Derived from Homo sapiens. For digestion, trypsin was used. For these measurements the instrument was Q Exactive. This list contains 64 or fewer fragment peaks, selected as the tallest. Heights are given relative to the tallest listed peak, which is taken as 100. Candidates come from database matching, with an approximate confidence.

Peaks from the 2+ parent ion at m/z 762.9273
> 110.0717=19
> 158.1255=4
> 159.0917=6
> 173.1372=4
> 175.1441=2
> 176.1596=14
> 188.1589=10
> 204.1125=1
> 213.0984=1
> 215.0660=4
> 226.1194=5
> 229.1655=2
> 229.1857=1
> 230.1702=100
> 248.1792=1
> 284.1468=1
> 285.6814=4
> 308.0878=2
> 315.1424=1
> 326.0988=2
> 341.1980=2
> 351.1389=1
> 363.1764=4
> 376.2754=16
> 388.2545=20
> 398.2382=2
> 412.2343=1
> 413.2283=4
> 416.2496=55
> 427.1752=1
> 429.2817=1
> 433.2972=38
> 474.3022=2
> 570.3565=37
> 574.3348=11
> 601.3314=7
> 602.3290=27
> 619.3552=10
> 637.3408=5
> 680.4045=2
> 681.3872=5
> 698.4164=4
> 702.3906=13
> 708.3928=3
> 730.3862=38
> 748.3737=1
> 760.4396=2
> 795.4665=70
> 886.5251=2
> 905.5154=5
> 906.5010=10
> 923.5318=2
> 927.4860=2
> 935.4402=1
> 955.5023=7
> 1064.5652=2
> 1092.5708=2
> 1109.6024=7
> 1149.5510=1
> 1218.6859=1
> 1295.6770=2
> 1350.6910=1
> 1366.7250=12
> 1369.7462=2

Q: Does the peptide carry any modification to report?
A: Yes, the following: a TMT 6/10/11-plex tag on the N-terminus and a TMT 6/10/11-plex tag on K8.

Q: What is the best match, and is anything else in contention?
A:
  [TMT6plex]-WWQPQHGK[TMT6plex] [0.99]

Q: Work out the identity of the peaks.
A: 110.0717 imm H, 159.0917 imm W, 226.1194 int. QP, 230.1702 whole tag, 315.1424 int. WQ, 341.1980 y4-17^2+, 363.1764 int. PQH, 376.2754 y1, 388.2545 a1, 398.2382 y5^2+, 416.2496 b1, 433.2972 y2, 570.3565 y3, 574.3348 a2, 602.3290 b2, 680.4045 y4-18, 681.3872 y4-17, 698.4164 y4, 702.3906 a3, 730.3862 b3, 795.4665 y5, 906.5010 y6-17, 923.5318 y6, 955.5023 b5, 1109.6024 y7

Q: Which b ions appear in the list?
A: b1, b2, b3 and b5.

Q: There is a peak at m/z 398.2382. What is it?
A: At m/z 398.2382: y5^2+, corresponding to the last 5 residues (PQHGK), charge 2+.